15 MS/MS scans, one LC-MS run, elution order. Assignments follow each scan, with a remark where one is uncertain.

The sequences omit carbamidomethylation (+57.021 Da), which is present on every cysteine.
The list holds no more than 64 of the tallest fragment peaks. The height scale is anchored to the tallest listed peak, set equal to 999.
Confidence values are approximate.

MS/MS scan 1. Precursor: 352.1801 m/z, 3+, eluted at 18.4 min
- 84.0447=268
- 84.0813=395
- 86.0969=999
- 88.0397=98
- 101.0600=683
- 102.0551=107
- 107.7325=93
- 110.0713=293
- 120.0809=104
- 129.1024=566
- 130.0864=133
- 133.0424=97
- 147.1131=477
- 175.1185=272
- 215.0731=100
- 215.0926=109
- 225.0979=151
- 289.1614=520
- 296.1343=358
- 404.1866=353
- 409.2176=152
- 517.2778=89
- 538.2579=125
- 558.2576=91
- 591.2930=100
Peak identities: 175.1185 = y1; 289.1614 = y2; 404.1866 = y3; 225.0979 = b2; 296.1343 = b3; 409.2176 = b4; 538.2579 = b5; 86.0969 = imm. L/I; 110.0713 = imm. H
Top hit: SHALQ(+0.98)LN(+0.98)NR - high
PTMs: deamidation on Q5 and deamidation on N7
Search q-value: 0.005

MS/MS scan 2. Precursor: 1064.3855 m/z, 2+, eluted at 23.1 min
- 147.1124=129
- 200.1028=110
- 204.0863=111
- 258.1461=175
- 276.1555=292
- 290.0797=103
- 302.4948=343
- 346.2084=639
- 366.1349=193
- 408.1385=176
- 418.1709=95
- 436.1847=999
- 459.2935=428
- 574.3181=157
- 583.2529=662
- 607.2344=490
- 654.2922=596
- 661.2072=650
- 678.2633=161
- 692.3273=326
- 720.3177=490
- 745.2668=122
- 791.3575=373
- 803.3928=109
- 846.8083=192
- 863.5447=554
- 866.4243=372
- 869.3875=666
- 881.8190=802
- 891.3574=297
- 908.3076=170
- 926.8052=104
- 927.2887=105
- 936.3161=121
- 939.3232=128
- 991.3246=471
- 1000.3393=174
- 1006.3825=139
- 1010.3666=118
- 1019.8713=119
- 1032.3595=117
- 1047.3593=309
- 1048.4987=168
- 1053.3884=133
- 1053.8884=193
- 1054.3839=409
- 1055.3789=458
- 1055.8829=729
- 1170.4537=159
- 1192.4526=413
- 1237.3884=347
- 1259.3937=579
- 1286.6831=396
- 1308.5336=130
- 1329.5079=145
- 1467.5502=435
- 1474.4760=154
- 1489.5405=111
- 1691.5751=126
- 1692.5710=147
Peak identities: 147.1124 = y1; 276.1555 = y2; 436.1847 = y3; 583.2529 = y4; 654.2922 = y5; 869.3875 = y7; 1006.3825 = y8; 1192.4526 = y10; 1329.5079 = y11; 1489.5405 = y12; 745.2668 = y12++; 1691.5751 = y14; 881.8190 = y15++; 939.3232 = y16++; 366.1349 = b3; 936.3161 = b8; 1259.3937 = b11; 1474.4760 = b13; 1692.5710 = b15; 846.8083 = b15++; 926.8052 = b16++; 991.3246 = b17++; 258.1461 = y2-H2O; 418.1709 = y3-H2O; 1055.3789 = prec-H2O++; 1055.8829 = prec-NH3++; 200.1028 = int(QA); 290.0797 = int(CE)
Top hit: YSDASDCHGEDSQAFCEK with a sodium ion in place of a proton (+21.982 Da) (unlocalised) - high

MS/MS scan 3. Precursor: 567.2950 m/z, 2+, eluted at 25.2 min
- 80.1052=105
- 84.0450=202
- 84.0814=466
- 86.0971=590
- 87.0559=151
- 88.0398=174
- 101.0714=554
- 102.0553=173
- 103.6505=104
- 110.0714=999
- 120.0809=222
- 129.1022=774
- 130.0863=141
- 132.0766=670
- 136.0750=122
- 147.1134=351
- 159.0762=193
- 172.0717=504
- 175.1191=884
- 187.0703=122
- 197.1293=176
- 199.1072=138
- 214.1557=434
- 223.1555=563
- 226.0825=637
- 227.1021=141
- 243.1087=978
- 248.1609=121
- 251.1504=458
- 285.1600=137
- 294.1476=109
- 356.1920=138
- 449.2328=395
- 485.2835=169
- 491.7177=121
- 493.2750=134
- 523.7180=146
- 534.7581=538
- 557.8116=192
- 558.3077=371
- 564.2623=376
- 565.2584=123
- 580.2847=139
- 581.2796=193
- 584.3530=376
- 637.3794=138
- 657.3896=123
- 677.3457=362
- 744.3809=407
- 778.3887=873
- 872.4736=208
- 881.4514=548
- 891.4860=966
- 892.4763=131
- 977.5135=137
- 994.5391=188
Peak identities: 147.1134 = y1; 248.1609 = y2; 449.2328 = y4; 564.2623 = y5; 677.3457 = y6; 778.3887 = y7; 891.4860 = y8; 243.1087 = b2; 356.1920 = b3; 129.1022 = y1-H2O; 130.0863 = y1-NH3; 226.0825 = b2-NH3; 87.0559 = a1; 84.0450 = imm. Q-NH3; 84.0814 = imm. K-NH3; 86.0971 = imm. L/I; 88.0398 = imm. D; 101.0714 = imm. Q
Top hit: NQLTLDSNTK - very high
PTMs: none
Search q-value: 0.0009

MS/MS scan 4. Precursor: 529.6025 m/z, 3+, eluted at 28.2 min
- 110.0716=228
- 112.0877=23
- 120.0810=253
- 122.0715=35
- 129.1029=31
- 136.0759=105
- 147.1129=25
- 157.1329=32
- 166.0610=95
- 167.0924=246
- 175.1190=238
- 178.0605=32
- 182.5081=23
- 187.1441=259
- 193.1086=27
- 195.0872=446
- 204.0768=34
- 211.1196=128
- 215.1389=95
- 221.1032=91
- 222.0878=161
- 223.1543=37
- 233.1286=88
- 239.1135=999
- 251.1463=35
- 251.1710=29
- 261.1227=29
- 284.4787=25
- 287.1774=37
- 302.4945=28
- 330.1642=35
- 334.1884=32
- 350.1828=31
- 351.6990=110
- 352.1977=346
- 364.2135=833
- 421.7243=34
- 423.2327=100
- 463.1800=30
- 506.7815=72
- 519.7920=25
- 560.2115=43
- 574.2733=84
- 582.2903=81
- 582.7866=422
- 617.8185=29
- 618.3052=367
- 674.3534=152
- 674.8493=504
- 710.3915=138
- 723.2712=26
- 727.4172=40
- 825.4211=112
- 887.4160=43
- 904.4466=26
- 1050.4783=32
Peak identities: 175.1190 = y1; 287.1774 = y4++; 351.6990 = y5++; 904.4466 = y7; 582.7866 = y9++; 618.3052 = y10++; 674.8493 = y11++; 239.1135 = b2; 352.1977 = b3; 423.2327 = b4; 887.4160 = y7-NH3; 1050.4783 = y8-NH3; 574.2733 = y9-NH3++; 221.1032 = b2-H2O; 334.1884 = b3-H2O; 211.1196 = a2; 233.1286 = int(PY-CO); 261.1227 = int(PY); 463.1800 = int(PYSD); 110.0716 = imm. H; 112.0877 = imm. R-NH3; 136.0759 = imm. Y
Top hit: THLAPYSDELRQ(+0.98)R - very high
PTMs: deamidation on Q12
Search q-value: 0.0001

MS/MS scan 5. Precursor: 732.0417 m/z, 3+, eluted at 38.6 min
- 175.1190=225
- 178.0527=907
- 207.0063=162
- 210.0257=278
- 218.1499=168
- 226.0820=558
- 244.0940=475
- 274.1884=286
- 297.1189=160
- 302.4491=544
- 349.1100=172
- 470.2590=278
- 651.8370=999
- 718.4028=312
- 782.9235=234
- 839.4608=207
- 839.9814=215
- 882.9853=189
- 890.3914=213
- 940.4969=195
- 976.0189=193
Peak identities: 218.1499 = y2; 718.4028 = y13++; 782.9235 = y14++; 839.4608 = y15++; 882.9853 = y16++; 940.4969 = y17++; 976.0189 = y18++; 244.0940 = b2; 226.0820 = b2-H2O; 297.1189 = b3-H2O
Top hit: ENADSLQ(+0.98)ASLRPHADELKAK - high
PTMs: deamidation on Q7
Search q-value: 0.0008

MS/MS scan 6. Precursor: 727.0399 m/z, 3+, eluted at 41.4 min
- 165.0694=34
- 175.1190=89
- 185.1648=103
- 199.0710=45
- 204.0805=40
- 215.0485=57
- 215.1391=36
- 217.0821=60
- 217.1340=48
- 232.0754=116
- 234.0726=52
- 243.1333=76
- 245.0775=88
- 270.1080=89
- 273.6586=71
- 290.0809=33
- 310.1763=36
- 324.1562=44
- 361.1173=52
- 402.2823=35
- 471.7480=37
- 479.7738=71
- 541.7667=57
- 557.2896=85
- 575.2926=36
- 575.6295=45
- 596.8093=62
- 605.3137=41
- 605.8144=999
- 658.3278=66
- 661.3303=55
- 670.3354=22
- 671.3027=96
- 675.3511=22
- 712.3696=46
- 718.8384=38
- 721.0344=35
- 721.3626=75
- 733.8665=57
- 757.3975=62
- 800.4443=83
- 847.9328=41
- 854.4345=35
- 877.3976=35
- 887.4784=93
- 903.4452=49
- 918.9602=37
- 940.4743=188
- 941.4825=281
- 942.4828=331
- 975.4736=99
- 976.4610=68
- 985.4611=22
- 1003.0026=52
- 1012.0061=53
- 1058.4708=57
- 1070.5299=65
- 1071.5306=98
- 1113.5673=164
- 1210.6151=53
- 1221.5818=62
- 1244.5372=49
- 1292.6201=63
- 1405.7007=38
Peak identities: 175.1190 = y1; 273.6586 = y4++; 675.3511 = y5; 479.7738 = y8++; 733.8665 = y12++; 557.2896 = b5; 1221.5818 = b10; 1292.6201 = b11; 1405.7007 = b12; 1003.0026 = b17++; 658.3278 = y5-NH3; 757.3975 = y6-NH3; 975.4736 = y16-NH3++; 310.1763 = b3-NH3; 185.1648 = a2; 721.0344 = prec-H2O+++; 721.3626 = prec-NH3+++
Top hit: VLNETRSQ(+0.98)YEALVETNRR - moderate

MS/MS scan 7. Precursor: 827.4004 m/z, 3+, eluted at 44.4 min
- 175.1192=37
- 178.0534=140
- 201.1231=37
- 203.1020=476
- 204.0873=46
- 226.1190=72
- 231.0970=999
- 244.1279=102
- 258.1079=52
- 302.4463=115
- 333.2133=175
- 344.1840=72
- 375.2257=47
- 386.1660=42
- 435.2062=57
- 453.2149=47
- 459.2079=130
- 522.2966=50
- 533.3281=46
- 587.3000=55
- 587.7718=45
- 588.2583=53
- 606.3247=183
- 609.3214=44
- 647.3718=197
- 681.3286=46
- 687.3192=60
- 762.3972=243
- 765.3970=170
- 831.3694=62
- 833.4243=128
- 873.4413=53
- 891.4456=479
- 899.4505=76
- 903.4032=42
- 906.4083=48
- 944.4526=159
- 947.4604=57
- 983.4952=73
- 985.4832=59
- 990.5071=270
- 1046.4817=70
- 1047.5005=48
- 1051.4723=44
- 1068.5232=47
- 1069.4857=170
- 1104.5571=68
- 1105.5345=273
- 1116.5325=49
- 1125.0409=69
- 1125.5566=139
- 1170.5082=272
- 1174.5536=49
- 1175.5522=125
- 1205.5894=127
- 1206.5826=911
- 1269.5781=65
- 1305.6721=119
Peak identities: 333.2133 = y3; 533.3281 = y5; 647.3718 = y6; 762.3972 = y7; 891.4456 = y8; 990.5071 = y9; 1105.5345 = y10; 1206.5826 = y11; 1125.0409 = y20++; 231.0970 = b2; 344.1840 = b3; 459.2079 = b4; 587.3000 = b5; 899.4505 = b8; 1046.4817 = b9; 587.7718 = b10++; 1116.5325 = y20-NH3++; 203.1020 = a2; 201.1231 = int(VT); 244.1279 = int(DK)
Top hit: TEIDKPSQM(+15.99)QVTDVQ(+0.98)DNSISVK with an M+1 precursor - high
PTMs: oxidation on M9 and deamidation on Q15

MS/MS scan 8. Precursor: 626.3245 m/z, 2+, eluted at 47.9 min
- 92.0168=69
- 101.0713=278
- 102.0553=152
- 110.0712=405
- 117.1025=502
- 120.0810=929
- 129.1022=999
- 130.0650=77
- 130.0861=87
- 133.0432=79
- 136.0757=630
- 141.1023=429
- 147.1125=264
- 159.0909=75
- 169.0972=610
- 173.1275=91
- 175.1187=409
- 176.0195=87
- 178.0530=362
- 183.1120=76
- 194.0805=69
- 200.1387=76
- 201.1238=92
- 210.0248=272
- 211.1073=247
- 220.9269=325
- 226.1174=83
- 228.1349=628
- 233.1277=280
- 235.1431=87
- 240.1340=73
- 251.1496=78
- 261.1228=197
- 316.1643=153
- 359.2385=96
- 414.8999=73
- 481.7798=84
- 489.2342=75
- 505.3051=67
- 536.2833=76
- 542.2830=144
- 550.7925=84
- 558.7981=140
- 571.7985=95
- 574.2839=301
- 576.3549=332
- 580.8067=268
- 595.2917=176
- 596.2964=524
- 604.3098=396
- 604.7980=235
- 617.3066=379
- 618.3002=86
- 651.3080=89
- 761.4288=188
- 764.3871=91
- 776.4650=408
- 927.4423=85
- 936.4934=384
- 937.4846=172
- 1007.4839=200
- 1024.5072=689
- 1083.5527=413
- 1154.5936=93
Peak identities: 175.1187 = y1; 505.3051 = y4; 776.4650 = y7; 936.4934 = y8; 1083.5527 = y9; 542.2830 = y9++; 1154.5936 = y10; 169.0972 = b2; 316.1643 = b3; 141.1023 = a2; 120.0810 = imm. F; 133.0432 = imm. C(cam)
Top hit: PAFCSLATTKR - high
PTMs: only the fixed ones
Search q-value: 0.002

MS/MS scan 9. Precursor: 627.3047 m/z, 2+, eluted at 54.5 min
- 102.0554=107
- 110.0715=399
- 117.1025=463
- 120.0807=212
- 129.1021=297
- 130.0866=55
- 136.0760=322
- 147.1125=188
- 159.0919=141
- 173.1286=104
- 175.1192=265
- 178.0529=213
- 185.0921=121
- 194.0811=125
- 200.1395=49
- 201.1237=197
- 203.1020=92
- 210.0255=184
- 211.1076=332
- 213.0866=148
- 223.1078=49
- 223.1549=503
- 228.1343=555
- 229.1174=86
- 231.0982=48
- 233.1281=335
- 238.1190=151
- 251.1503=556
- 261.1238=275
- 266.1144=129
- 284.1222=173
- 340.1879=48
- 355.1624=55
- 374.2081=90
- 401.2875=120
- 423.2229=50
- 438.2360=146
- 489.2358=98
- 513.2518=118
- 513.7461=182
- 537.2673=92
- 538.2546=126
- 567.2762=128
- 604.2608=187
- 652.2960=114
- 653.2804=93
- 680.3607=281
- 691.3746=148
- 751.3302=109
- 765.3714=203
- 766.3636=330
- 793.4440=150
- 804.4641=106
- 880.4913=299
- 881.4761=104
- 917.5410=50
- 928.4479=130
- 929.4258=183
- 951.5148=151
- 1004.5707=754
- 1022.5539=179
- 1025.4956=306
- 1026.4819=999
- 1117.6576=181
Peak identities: 147.1125 = y1; 423.2229 = y3; 538.2546 = y4; 653.2804 = y5; 766.3636 = y6; 929.4258 = y7; 1026.4819 = y8; 513.7461 = y8++; 228.1343 = b2; 129.1021 = y1-H2O; 130.0866 = y1-NH3; 211.1076 = b2-NH3; 200.1395 = a2; 374.2081 = int(PYL); 489.2358 = int(PYLD); 604.2608 = int(PYLDD); 751.3302 = int(PYLDDF); 120.0807 = imm. F; 136.0760 = imm. Y
Top hit: VQPYLDDFQ(+0.98)K - very high
PTMs: deamidation on Q9
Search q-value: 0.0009

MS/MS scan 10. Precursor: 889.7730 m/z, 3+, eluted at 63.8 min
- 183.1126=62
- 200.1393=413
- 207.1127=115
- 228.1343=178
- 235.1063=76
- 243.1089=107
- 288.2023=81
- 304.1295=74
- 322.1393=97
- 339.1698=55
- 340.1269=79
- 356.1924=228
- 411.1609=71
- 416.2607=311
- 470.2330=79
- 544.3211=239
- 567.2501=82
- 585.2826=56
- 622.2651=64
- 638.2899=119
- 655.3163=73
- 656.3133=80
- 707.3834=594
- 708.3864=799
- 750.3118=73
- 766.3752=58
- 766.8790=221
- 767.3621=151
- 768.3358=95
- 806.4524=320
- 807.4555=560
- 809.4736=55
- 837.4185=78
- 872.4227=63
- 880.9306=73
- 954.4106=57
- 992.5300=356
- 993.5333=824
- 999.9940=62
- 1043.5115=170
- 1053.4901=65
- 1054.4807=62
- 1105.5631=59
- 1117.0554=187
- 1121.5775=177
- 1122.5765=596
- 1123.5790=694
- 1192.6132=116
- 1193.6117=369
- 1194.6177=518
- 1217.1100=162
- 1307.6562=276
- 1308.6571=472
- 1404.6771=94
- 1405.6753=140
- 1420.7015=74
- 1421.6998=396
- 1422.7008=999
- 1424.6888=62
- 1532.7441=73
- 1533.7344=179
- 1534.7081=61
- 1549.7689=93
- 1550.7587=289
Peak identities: 999.9940 = y16++; 1043.5115 = y17++; 1117.0554 = y18++; 1217.1100 = y20++; 235.1063 = b2; 322.1393 = b3; 304.1295 = b3-H2O; 207.1127 = a2
Top hit: AYSLFSYNTQGRDN(+0.98)ELLVYKER - very low; AYSLFSYNTQ(+0.98)GRDNELLVYKER - very low; AYSLFSYN(+0.98)TQGRDNELLVYKER - very low

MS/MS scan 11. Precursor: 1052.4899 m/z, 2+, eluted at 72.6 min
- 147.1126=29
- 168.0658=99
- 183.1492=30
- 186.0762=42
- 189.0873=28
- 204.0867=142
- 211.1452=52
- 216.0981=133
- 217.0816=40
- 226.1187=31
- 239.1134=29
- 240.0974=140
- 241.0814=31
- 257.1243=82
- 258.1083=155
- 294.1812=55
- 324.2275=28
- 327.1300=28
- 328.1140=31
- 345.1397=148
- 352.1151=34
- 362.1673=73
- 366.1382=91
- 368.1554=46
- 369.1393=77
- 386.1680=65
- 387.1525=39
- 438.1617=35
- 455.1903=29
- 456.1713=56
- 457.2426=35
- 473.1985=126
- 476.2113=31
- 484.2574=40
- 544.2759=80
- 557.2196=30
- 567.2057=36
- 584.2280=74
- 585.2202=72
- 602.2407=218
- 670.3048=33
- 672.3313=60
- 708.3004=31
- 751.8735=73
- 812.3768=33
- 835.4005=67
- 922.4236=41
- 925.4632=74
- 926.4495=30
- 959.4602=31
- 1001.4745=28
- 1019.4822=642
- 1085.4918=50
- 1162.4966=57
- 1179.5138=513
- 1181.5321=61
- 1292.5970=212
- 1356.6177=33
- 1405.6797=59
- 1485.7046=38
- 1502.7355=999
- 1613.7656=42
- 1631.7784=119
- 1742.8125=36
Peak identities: 147.1126 = y1; 294.1812 = y2; 457.2426 = y3; 544.2759 = y4; 672.3313 = y5; 835.4005 = y6; 922.4236 = y7; 1019.4822 = y8; 1179.5138 = y9; 1292.5970 = y10; 1405.6797 = y11; 1502.7355 = y12; 751.8735 = y12++; 1631.7784 = y13; 216.0981 = b2; 345.1397 = b3; 473.1985 = b4; 602.2407 = b5; 812.3768 = b7; 925.4632 = b8; 1085.4918 = b9; 1001.4745 = y8-H2O; 1162.4966 = y9-NH3; 1485.7046 = y12-NH3; 1613.7656 = y13-H2O; 1742.8125 = y14-NH3; 327.1300 = b3-H2O; 328.1140 = b3-NH3; 455.1903 = b4-H2O; 456.1713 = b4-NH3; 584.2280 = b5-H2O; 585.2202 = b5-NH3; 183.1492 = int(PL-CO); 211.1452 = int(PL); 258.1083 = int(QQ(+0.98)); 324.2275 = int(PLL); 369.1393 = int(Q(+0.98)QE-H2O); 386.1680 = int(QQ(+0.98)Q); 387.1525 = int(Q(+0.98)QE); 476.2113 = int(PSYQ); 484.2574 = int(PLLC)
Top hit: SQQ(+0.98)QEPLLCPSYQSYFK - low; SQ(+0.98)QQEPLLCPSYQSYFK - low

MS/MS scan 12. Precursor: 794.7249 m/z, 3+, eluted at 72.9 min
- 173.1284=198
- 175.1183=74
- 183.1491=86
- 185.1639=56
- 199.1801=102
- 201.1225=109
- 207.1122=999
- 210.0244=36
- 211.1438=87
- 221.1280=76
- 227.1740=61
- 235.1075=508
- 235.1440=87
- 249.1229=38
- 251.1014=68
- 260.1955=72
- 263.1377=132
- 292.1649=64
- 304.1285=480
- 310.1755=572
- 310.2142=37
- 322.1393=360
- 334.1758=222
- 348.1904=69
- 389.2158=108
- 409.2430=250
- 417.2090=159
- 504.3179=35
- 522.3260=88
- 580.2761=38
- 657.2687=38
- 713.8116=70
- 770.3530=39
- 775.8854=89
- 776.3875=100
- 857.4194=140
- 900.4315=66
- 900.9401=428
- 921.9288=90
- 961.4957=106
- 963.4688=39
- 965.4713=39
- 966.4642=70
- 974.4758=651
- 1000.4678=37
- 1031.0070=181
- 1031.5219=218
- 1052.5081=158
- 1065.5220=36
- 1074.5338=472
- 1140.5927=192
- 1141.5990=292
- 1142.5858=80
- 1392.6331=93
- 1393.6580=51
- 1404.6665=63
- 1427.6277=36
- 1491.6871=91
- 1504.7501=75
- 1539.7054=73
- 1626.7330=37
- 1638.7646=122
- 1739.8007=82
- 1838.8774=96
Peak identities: 310.1755 = y2; 409.2430 = y3; 522.3260 = y4; 775.8854 = y13++; 857.4194 = y14++; 900.9401 = y15++; 974.4758 = y16++; 1031.0070 = y17++; 1074.5338 = y18++; 235.1075 = b2; 322.1393 = b3; 292.1649 = y2-H2O; 504.3179 = y4-H2O; 965.4713 = y16-H2O++; 1065.5220 = y18-H2O++; 304.1285 = b3-H2O; 417.2090 = b4-H2O; 207.1122 = a2; 173.1284 = int(SL-CO); 199.1801 = int(LL-CO); 201.1225 = int(SL); 227.1740 = int(LL); 235.1440 = int(VY-CO); 251.1014 = int(YS); 263.1377 = int(VY); 348.1904 = int(SLF); 776.3875 = y13++ isotope
Top hit: AYSLFSYN(+0.98)TQGRDNELLVYK - very low; AYSLFSYNTQ(+0.98)GRDNELLVYK - very low; AYSLFSYNTQGRDN(+0.98)ELLVYK - very low

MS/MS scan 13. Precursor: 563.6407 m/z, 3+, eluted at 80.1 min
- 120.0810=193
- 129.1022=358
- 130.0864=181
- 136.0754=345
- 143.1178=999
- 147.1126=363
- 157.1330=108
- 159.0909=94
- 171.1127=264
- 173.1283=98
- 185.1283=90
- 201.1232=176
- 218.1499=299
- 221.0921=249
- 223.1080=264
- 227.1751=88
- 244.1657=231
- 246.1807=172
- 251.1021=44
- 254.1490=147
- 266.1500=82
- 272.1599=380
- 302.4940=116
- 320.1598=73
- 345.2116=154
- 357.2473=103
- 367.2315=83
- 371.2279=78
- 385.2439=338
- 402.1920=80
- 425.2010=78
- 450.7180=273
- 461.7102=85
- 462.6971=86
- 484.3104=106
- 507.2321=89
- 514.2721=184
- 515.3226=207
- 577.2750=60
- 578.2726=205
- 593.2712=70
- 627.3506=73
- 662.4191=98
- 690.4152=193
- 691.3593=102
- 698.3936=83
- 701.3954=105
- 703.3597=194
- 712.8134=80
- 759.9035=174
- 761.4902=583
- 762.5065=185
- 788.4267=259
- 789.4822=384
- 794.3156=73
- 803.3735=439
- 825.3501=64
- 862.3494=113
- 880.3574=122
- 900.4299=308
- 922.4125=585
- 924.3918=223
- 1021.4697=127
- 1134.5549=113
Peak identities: no assignments
Top hit: no reliable match

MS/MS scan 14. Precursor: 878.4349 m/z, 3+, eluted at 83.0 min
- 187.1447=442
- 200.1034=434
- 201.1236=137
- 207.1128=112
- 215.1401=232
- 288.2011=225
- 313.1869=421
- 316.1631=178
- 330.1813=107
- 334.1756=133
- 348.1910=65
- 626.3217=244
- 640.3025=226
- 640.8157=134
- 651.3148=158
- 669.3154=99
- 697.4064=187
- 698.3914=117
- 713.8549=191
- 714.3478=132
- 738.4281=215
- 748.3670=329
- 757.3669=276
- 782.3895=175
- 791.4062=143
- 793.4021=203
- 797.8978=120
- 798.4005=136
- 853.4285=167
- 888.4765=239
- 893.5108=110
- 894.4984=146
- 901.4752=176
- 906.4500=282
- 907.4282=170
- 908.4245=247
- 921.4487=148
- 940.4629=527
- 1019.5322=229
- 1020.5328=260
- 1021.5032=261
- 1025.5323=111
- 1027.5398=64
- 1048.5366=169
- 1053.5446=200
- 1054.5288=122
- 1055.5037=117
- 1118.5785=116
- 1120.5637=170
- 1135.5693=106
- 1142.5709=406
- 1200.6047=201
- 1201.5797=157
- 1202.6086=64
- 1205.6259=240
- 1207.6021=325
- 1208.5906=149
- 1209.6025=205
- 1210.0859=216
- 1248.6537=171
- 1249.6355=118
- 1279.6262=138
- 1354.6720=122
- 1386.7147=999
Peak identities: 288.2011 = y2; 908.4245 = y7; 1021.5032 = y8; 1120.5637 = y9; 1207.6021 = y10; 1354.6720 = y11; 1210.0859 = y20++; 215.1401 = b2; 1027.5398 = b9; 1142.5709 = b10; 1279.6262 = b11; 713.8549 = b12++; 757.3669 = b13++; 669.3154 = y11-NH3++; 1201.5797 = y20-NH3++; 748.3670 = b13-H2O++; 797.8978 = b14-H2O++; 798.4005 = b14-NH3++; 187.1447 = a2; 334.1756 = int(FSV)
Top hit: TILDDLRAEDHFSVIDFNQ(+0.98)N(+0.98)IR - low; TILDDLRAEDHFSVIDFN(+0.98)QN(+0.98)IR - very low; TILDDLRAEDHFSVIDFN(+0.98)Q(+0.98)NIR - very low

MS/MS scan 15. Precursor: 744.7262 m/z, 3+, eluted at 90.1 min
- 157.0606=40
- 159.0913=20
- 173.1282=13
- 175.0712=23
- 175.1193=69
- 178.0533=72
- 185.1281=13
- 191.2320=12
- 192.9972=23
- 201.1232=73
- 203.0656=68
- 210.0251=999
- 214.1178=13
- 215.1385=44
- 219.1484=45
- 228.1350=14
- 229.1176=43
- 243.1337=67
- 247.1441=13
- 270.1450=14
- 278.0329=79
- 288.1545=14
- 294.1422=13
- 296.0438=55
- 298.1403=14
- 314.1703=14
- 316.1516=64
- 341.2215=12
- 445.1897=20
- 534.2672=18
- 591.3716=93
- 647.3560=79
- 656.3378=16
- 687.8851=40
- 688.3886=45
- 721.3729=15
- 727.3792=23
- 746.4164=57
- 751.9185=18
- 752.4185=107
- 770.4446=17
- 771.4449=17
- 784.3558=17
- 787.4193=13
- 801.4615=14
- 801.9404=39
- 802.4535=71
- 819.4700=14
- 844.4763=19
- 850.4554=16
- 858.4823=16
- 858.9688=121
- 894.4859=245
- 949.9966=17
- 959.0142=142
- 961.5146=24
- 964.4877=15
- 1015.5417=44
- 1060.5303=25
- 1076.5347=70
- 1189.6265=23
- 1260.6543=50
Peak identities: 175.1193 = y1; 591.3716 = y4; 819.4700 = y6; 687.8851 = y11++; 752.4185 = y12++; 801.9404 = y13++; 858.9688 = y14++; 894.4859 = y15++; 959.0142 = y16++; 1015.5417 = y17++; 203.0656 = b2; 316.1516 = b3; 445.1897 = b4; 688.3886 = y5-H2O; 801.4615 = y6-H2O; 802.4535 = y6-NH3; 1060.5303 = y8-NH3; 850.4554 = y14-NH3++; 949.9966 = y16-H2O++; 298.1403 = b3-H2O; 175.0712 = a2; 288.1545 = a3; 314.1703 = int(LEA)
Top hit: SDLEANVEALIQ(+0.98)EIDFLRR - high
PTMs: deamidation on Q12
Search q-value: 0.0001

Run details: The biological material was derived from Homo sapiens. Experimental condition: material: depleted plasma; treatment: adalimumab; clinical group: axial spondyloarthritis, non-responder. enzyme=trypsin. The peptides were measured on Q Exactive HF.